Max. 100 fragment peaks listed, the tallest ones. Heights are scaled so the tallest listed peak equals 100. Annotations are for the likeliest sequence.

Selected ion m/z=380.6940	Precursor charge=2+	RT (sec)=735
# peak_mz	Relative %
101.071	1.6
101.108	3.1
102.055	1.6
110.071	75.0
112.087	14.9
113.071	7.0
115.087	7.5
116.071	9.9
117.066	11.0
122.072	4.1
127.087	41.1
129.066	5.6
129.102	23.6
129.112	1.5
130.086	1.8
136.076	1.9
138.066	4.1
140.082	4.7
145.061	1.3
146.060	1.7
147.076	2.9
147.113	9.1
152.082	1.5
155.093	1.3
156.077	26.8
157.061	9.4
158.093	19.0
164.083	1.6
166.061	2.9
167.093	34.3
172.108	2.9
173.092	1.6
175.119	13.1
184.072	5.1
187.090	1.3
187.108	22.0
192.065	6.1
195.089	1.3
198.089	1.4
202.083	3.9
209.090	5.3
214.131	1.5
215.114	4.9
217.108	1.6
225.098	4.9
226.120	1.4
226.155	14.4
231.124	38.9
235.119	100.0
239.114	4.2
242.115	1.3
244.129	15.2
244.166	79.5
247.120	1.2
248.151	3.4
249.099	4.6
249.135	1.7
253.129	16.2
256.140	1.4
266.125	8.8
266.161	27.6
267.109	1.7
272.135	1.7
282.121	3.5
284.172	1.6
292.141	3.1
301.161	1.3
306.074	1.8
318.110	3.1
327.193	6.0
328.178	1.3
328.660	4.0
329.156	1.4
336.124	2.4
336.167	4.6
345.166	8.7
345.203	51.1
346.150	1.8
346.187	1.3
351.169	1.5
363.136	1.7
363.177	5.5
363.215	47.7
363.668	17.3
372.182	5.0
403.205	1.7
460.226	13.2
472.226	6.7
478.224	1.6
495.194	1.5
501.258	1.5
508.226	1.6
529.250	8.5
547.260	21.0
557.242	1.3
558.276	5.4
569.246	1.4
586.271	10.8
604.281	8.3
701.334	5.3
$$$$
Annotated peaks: 547.260 = y7 | 158.093 = y1-NH3 | 112.087 = Imm-R-NH3 | 460.226 = y6 | 175.119 = y1 | 586.271 = b7 | 529.250 = b6 | 472.226 = b5 | 558.276 = a7 | 372.182 = p-NH3++ | 215.114 = y2-NH3 | 403.205 = y5 | 272.135 = y3-NH3 | 129.112 = Imm-R | 214.131 = b1 | 329.156 = y4-NH3 | 569.246 = b7-NH3 | 346.187 = y4 | 301.161 = b2
Matches:
* (cam)-RSGGGGGR, probability 35%

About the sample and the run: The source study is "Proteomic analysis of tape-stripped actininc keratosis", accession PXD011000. Species of origin: Homo sapiens. The sample: material: skin stratum corneum (tape strip); clinical group: actinic keratosis lesion. The protease used was trypsin. Mass spectrometer Q Exactive, fragmentation HCD.